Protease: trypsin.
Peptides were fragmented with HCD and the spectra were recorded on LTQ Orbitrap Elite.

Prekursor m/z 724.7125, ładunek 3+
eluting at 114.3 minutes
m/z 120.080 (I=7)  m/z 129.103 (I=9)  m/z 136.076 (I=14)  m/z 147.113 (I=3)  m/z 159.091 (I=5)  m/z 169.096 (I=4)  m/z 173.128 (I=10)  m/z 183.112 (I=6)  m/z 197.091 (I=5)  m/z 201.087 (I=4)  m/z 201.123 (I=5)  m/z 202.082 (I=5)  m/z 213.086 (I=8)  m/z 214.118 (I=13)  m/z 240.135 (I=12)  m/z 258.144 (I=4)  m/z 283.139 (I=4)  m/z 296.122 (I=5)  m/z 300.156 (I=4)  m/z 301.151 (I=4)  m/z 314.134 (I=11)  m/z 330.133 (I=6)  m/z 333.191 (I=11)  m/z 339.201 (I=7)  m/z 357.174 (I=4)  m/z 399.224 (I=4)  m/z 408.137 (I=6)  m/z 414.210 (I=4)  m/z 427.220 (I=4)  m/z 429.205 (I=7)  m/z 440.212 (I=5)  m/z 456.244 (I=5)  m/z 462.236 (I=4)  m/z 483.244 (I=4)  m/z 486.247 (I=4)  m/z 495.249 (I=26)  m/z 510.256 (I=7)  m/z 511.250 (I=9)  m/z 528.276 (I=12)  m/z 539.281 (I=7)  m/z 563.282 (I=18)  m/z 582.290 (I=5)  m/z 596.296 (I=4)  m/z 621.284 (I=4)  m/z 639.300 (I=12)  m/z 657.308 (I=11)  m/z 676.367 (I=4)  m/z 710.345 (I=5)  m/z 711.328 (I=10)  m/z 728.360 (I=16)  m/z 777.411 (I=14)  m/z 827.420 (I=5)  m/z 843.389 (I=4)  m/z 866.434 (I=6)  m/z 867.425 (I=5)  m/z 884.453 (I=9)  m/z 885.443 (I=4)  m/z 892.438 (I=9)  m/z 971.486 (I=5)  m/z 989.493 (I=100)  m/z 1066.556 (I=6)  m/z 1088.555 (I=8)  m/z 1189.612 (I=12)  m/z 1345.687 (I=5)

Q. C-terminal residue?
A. Lysine, symbol K.

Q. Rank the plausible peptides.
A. VNSAGVAEVGVTVPDTITEWK
Assignment confidence: almost certain
Next best: none found

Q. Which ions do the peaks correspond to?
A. 129.10 -> y1-H2O, 147.11 -> y1, 159.09 -> imm. W, 173.13 -> internal VT-CO, 183.11 -> internal VT-H2O, 197.09 -> b2-NH3, 201.09 -> internal AE, 201.12 -> internal VT, 202.08 -> internal NS, 213.09 -> internal PD, 214.12 -> b2, 240.14 -> internal GVT-H2O, 258.14 -> internal GVT, 283.14 -> b3-H2O, 296.12 -> internal PDT-H2O, 300.16 -> internal VAE, 301.15 -> b3, 314.13 -> internal PDT, 333.19 -> y2, 357.17 -> internal GVAE, 399.22 -> internal VAEV, 427.22 -> internal PDTI, 429.21 -> b5, 462.24 -> y3, 486.25 -> y8-H2O^2, 495.25 -> y8^2, 511.25 -> b6-NH3, 528.28 -> b6, 563.28 -> y4, 582.29 -> b7-NH3, 657.31 -> internal PDTITE, 676.37 -> y5, 710.35 -> b8-H2O, 711.33 -> b8-NH3, 728.36 -> b8, 777.41 -> y6, 827.42 -> b9, 866.43 -> b10-H2O, 867.43 -> b10-NH3, 884.45 -> b10, 892.44 -> y7, 971.49 -> y8-H2O, 989.49 -> y8, 1066.56 -> b12-H2O, 1088.56 -> y9, 1189.61 -> y10, 1345.69 -> y12

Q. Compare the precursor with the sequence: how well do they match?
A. The computed m/z is 724.7109; the error is therefore +2.1 ppm.

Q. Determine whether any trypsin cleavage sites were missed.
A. None present.